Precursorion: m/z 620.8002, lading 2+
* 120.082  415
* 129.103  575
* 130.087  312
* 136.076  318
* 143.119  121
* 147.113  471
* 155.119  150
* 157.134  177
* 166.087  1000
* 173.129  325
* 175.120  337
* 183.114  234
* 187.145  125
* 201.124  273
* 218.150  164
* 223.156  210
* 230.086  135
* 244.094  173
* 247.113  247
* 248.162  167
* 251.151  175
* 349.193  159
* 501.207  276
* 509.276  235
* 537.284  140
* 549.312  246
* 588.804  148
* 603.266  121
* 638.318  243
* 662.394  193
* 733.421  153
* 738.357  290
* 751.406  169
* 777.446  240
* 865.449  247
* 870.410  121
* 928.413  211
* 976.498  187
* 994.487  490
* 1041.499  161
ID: VM[Oxidation]ENLENFTK [almost certain]
PTMs: oxidation on M2
Molecular formula: C53H85N13O19S
Error: +4.3 ppm
Intensity explained: 39%
Backbone bonds with an ion: 7 of 9
Organism: Arabidopsis thaliana
Measured neutral mass: 1239.586 Da
Interpreted peaks:
* 120.082  415 (F immonium)
* 129.103  575 (y1-18)
* 130.087  312 (y1-17)
* 136.076  318 (none)
* 143.119  121 (none)
* 147.113  471 (y1)
* 155.119  150 (none)
* 157.134  177 (none)
* 166.087  1000 (none)
* 173.129  325 (none)
* 175.120  337 (none)
* 183.114  234 (b2-64)
* 187.145  125 (none)
* 201.124  273 (none)
* 218.150  164 (none)
* 223.156  210 (none)
* 230.086  135 (none)
* 244.094  173 (none)
* 247.113  247 (b2)
* 248.162  167 (y2)
* 251.151  175 (none)
* 349.193  159 (none)
* 501.207  276 (none)
* 509.276  235 (y4)
* 537.284  140 (none)
* 549.312  246 (none)
* 588.804  148 (prec-64^2)
* 603.266  121 (none)
* 638.318  243 (y5)
* 662.394  193 (none)
* 733.421  153 (none)
* 738.357  290 (none)
* 751.406  169 (y6)
* 777.446  240 (none)
* 865.449  247 (y7)
* 870.410  121 (none)
* 928.413  211 (none)
* 976.498  187 (none)
* 994.487  490 (y8)
* 1041.499  161 (none)

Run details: The sample comes from Arabidopsis thaliana. Proteins were cut into peptides with trypsin. Instrument | Q Exactive.